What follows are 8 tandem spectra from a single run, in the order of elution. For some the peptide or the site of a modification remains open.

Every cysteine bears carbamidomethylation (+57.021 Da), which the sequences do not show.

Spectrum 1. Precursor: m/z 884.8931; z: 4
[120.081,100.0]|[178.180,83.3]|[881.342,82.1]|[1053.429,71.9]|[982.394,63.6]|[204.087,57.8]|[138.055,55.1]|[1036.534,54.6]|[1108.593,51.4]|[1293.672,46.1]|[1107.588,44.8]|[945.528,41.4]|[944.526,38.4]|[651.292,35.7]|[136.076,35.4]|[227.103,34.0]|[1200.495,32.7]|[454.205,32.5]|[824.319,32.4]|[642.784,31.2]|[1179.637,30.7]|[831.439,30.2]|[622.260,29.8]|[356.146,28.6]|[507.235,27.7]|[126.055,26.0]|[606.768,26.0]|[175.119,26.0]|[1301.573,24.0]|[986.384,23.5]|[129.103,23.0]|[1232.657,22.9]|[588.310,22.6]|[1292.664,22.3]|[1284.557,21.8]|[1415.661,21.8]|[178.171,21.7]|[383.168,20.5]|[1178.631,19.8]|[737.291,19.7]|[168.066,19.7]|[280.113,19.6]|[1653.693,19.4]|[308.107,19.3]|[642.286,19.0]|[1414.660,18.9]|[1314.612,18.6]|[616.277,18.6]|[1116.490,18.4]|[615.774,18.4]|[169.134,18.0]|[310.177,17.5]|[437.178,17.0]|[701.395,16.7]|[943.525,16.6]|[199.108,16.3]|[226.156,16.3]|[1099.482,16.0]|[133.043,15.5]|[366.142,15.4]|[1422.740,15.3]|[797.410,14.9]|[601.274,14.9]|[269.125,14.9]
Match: QTFTGHESDINAICFFPKGN(deam)AFATGSDDATCR
Assignment confidence: more likely than not
Not ruled out: QTFTGHESDINAICFFPKGNAFATGSDDATCR at M+1 (less likely)
Peaks accounted for (first sequence):
- imm(F), 120.081
- imm(C(cam)), 133.043
- y1, 175.119
- y4, 507.235
- b11-18^2, 606.768
- b11^2, 615.774
- b11^2 M+1, 616.277
- y5, 622.260
- b12-18^2, 642.286
- b12-17^2, 642.784
- b12^2, 651.292
- y6, 737.291
- y7, 824.319
- y8, 881.342
- y9, 982.394
- b9-17, 986.384
- y10, 1053.429
- b10, 1116.490
- y11, 1200.495
- b12-17, 1284.557
- b12, 1301.573
- b13, 1414.660
- b13 M+1, 1415.661

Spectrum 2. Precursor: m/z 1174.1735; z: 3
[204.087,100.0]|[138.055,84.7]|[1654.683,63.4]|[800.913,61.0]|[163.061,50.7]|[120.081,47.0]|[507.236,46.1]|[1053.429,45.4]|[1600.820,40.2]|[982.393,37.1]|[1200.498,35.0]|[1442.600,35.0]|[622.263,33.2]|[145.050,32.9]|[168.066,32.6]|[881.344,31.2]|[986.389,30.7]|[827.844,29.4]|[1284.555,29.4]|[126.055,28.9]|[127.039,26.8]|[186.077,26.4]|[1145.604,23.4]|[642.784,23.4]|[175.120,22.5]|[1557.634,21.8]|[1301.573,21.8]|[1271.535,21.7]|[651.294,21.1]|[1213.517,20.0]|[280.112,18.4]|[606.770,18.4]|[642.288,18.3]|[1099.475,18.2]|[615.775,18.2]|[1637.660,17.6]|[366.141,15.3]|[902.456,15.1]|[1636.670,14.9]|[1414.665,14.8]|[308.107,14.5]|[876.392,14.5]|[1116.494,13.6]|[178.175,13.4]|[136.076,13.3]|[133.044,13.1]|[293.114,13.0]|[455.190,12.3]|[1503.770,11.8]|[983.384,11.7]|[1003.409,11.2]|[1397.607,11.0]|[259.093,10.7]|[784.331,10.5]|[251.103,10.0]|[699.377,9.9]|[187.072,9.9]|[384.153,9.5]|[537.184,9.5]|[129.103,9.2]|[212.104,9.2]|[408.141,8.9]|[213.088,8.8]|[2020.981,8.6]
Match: QS(ph)FTGHVSDINAVSFFPN(deam)GYAFATGSDDATCR
Assignment confidence: about even
Not ruled out: QS(ph)FTGHVSDIN(deam)AVSFFPNGYAFATGSDDATCR (less likely); QS(ph)FTGHVSDINAVSFFPNGYAFATGSDDATCR at M+1 (less likely)
Peaks accounted for (first sequence):
- imm(F), 120.081
- imm(C(cam)), 133.044
- imm(Y), 136.076
- y1, 175.120
- y4, 507.236
- y5, 622.263
- y8, 881.344
- y9, 982.393
- y10, 1053.429
- y11, 1200.498
- y12, 1271.535

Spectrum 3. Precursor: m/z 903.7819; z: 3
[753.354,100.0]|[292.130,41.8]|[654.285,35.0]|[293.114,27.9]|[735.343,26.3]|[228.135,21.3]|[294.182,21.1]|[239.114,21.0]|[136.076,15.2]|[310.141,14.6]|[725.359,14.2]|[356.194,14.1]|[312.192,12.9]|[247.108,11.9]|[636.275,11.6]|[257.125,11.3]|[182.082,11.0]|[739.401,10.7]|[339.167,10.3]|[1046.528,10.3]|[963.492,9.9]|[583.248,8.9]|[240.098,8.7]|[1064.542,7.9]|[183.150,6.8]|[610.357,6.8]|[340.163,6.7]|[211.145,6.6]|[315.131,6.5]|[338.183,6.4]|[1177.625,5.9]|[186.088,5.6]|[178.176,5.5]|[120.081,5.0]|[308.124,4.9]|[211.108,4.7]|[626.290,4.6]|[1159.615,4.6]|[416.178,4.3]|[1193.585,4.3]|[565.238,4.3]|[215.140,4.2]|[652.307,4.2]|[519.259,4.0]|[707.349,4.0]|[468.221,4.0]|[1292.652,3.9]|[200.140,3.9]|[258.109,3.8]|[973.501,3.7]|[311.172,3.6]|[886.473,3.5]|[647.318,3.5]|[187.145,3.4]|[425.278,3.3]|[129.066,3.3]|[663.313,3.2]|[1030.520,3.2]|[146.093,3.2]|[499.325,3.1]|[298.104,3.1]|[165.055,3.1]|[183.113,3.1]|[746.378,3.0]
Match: THTQDAVPLTLGQEFSGYVQQVQY
Assignment confidence: almost certain
Peaks accounted for:
- imm(F), 120.081
- imm(Y), 136.076
- y1, 182.082
- PL-28 internal, 183.150
- GQ internal, 186.088
- LT-28 internal, 187.145
- VQ-28 internal, 200.140
- PL internal, 211.145
- LT internal, 215.140
- VQ internal, 228.135
- b2, 239.114
- QE-18 internal, 240.098
- QQ internal, 257.125
- QE internal, 258.109
- b5^2, 292.130
- y2-17, 293.114
- PLT-18 internal, 294.182
- SGY internal, 308.124
- y2, 310.141
- PLT internal, 312.192
- QDA internal, 315.131
- b3, 340.163
- VQQ internal, 356.194
- TQDA internal, 416.178
- PLTL internal, 425.278
- b4, 468.221
- y4-18, 519.259
- b5-18, 565.238
- b5, 583.248
- PLTLGQ internal, 610.357
- a6, 626.290
- b6-18, 636.275
- b6, 654.285
- a7, 725.359
- b7-18, 735.343
- b14^2, 746.378
- b7, 753.354
- b9, 963.492
- b10-18, 1046.528
- b10, 1064.542
- b11-18, 1159.615
- b11, 1177.625

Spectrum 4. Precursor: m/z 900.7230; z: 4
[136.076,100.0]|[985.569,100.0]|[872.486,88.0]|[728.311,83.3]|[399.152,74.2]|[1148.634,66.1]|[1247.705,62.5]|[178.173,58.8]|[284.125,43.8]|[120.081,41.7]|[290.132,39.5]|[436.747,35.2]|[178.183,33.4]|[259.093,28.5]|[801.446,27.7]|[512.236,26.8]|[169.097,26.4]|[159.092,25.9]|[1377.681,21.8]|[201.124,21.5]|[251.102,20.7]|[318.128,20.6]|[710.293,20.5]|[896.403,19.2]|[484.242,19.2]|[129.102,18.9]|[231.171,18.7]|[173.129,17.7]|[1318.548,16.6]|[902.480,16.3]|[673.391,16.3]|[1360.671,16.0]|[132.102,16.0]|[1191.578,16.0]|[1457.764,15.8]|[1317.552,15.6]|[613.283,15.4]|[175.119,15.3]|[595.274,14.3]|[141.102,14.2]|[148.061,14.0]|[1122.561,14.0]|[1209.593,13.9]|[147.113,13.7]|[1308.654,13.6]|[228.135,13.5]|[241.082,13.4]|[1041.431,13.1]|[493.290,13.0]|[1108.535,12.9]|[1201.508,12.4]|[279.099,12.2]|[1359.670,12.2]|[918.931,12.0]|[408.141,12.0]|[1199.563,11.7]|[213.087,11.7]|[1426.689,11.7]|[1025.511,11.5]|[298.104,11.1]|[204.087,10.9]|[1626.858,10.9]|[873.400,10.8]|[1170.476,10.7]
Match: KGSITSVQAIYVPADDLTDPAPATTFAHLDATTVL
Assignment confidence: highly likely
Peaks accounted for:
- imm(F), 120.081
- y1, 132.102
- imm(Y), 136.076
- b2-17, 169.097
- y2, 231.171
- PAD internal, 284.125
- PADD internal, 399.152
- b9^2, 436.747
- b10^2, 493.290
- PADDL internal, 512.236
- PADDLT internal, 613.283
- b7, 673.391
- b8, 801.446
- b9, 872.486
- b10, 985.569
- b11, 1148.634
- b12, 1247.705
- y14, 1457.764

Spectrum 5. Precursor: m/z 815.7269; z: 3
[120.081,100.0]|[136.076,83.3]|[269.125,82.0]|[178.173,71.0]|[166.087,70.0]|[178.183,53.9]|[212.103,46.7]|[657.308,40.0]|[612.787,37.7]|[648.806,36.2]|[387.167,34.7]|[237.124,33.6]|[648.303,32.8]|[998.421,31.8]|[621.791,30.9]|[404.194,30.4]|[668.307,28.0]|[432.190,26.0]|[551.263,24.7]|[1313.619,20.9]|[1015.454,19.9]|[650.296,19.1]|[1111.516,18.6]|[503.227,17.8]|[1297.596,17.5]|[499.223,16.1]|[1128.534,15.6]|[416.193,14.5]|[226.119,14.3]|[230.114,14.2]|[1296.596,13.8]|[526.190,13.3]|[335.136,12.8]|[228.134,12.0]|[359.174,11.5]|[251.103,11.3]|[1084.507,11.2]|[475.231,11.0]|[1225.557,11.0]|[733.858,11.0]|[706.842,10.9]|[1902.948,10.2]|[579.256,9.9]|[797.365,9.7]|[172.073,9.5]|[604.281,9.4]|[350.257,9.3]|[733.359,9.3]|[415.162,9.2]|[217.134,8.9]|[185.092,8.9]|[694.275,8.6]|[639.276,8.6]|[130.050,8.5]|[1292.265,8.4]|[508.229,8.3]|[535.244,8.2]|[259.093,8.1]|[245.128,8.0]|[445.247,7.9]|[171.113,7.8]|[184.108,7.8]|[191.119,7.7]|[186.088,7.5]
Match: QTFIGHESDINAVAFFPNGYAF
Assignment confidence: highly likely
Peaks accounted for:
- imm(F), 120.081
- imm(Y), 136.076
- y1, 166.087
- IG internal, 171.113
- NG internal, 172.073
- NA internal, 186.088
- b2-18, 212.103
- FP-28 internal, 217.134
- IN internal, 228.134
- b2, 230.114
- y2, 237.124
- FP internal, 245.128
- PNG internal, 269.125
- NGY internal, 335.136
- b3-18, 359.174
- FPNG internal, 416.193
- PNGY internal, 432.190
- b9-18^2, 499.223
- PNGYA internal, 503.227
- b9^2, 508.229
- b11-18^2, 612.787
- b11^2, 621.791
- b12-18^2, 648.303
- b12-17^2, 648.806
- b12^2, 657.308
- y6, 668.307
- b13^2, 706.842
- b14-18^2, 733.359
- b14-17^2, 733.858
- b9-17, 998.421
- b9, 1015.454
- b10-17, 1111.516
- b10, 1128.534
- b11-17, 1225.557
- b12-17, 1296.596
- b12-17 M+1, 1297.596
- b12, 1313.619

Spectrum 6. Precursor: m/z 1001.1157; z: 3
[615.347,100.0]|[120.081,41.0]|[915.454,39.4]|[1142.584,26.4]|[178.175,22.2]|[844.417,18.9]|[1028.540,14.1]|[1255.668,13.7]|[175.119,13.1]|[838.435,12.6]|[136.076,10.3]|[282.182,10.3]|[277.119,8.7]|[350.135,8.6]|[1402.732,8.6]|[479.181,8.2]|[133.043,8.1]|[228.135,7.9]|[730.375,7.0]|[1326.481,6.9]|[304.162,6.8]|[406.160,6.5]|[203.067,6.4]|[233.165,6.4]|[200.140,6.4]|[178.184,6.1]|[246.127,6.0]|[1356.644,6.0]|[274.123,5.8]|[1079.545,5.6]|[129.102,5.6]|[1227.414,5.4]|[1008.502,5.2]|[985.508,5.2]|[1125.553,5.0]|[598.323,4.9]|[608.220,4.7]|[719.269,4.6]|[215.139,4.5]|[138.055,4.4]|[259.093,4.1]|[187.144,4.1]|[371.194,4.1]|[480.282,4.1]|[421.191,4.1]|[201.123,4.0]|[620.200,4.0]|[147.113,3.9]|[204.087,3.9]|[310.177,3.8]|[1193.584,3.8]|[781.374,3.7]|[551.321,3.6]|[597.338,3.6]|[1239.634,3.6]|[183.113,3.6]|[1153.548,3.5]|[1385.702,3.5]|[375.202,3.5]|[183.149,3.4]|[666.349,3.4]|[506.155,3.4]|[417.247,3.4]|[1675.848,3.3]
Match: SDFEEN(deam)GSMDNVCLFLNLANDPTIER
Assignment confidence: more likely than not
Not ruled out: SDFEENGSMDN(deam)VCLFLNLANDPTIER (less likely)
Peaks accounted for (first sequence):
- imm(F), 120.081
- imm(C(cam)), 133.043
- y1, 175.119
- TI-28 internal, 187.144
- LN-28 internal, 200.140
- b2, 203.067
- TI internal, 215.139
- LN internal, 228.135
- CL-28 internal, 246.127
- EE internal, 259.093
- CL internal, 274.123
- FE internal, 277.119
- y2, 304.162
- b3, 350.135
- FLN internal, 375.202
- FEE internal, 406.160
- y3, 417.247
- CLF internal, 421.191
- b4, 479.181
- y5-18, 597.338
- y5-17, 598.323
- b5, 608.220
- y5, 615.347
- y6, 730.375
- y14^2, 838.435
- y7, 844.417
- y8, 915.454
- y9, 1028.540
- y10-17, 1125.553
- y10, 1142.584
- b11, 1227.414
- y11, 1255.668
- b12, 1326.481
- y12-17, 1385.702
- y12, 1402.732
- y14, 1675.848

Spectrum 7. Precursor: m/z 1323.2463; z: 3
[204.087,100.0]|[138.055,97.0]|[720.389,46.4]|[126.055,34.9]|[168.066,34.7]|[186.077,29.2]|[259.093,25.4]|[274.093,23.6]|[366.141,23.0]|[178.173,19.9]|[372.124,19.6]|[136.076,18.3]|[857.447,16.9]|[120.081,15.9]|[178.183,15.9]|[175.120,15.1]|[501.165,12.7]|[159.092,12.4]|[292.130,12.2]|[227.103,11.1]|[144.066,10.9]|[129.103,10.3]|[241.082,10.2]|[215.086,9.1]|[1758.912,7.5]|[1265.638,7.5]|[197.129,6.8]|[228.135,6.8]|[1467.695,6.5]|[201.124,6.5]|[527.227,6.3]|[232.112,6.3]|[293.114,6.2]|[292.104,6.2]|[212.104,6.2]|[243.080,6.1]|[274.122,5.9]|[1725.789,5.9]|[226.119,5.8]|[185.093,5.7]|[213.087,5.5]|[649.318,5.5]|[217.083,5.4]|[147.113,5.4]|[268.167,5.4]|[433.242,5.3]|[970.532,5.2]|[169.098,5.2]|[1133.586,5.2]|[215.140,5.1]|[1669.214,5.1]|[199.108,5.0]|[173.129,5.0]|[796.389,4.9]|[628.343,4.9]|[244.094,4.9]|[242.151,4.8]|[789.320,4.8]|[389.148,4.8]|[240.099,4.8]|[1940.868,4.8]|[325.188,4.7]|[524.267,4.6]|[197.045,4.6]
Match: CVEELPEWN(deam)FDGSSTFQSEGSNSN(deam)MYLHPVAMFR
Assignment confidence: less likely
Not ruled out: CVEELPEWN(deam)FDGSSTFQSEGSN(deam)SNMYLHPVAMFR (less likely); CVEELPEWNFDGSSTFQ(deam)SEGSNSN(deam)MYLHPVAMFR (less likely); CVEELPEWNFDGSSTFQSEGSNSDMYLHPVAMFR at M+1 (less likely)
Peaks accounted for (first sequence):
- imm(F), 120.081
- imm(Y), 136.076
- imm(W), 159.092
- y1, 175.120
- a2, 232.112
- b3, 389.148
- y4, 524.267
- y6, 720.389
- y7, 857.447
- y8, 970.532
- y9, 1133.586
- y29^2, 1669.214
- y17, 1940.868

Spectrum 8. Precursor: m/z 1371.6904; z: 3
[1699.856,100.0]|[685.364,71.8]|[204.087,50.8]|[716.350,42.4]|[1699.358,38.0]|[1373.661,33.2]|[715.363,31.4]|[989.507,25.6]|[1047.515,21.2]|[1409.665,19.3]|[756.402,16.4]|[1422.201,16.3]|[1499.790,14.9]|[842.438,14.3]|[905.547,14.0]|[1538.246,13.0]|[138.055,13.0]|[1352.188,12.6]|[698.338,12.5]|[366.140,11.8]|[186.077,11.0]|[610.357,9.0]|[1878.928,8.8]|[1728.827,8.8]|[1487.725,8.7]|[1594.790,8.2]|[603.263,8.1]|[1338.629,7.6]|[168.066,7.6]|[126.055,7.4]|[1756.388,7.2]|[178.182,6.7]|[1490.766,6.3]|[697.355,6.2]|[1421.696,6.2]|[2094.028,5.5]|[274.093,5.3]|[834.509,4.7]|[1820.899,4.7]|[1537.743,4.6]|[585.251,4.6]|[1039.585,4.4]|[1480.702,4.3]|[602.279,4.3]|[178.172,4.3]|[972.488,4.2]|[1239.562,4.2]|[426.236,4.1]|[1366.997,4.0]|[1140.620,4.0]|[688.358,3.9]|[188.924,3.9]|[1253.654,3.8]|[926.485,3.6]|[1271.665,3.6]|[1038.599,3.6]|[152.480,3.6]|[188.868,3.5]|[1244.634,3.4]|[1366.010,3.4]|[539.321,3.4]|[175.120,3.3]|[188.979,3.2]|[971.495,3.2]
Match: NGSITQ(deam)IPILTMPNDDITHPIPDLTGYITEGQ(deam)IYVDR
Assignment confidence: less likely
Not ruled out: NGSITQ(deam)IPILTMPN(deam)DDITHPIPDLTGYITEGQIYVDR (less likely); N(deam)GSITQIPILTMPNDDITHPIPDLTGYITEGQ(deam)IYVDR (less likely); N(deam)GSITQIPILTMPN(deam)DDITHPIPDLTGYITEGQIYVDR (less likely)
Peaks accounted for (first sequence):
- y1, 175.120
- b6-17, 585.251
- b6, 602.279
- b7-18, 697.355
- b7-17, 698.338
- b7, 715.363
- b10, 1038.599
- b12-17, 1253.654
- p-17^3, 1366.010
- y24^2, 1373.661
- y25^2, 1422.201
- y26^2, 1487.725
- y27^2, 1538.246
- y28^2, 1594.790
- y30^2, 1699.856
- y31^2, 1756.388
- y32^2, 1820.899

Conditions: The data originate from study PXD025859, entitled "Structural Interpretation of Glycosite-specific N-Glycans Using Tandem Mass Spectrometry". Conditions of this sample: organism: Mus musculus; material: brain; treatment: untreated; extract: MAX glycopeptide enrichment. Digestion of the proteins employed trypsin. The spectra come from Orbitrap Fusion Lumos, and fragmentation was by HCD.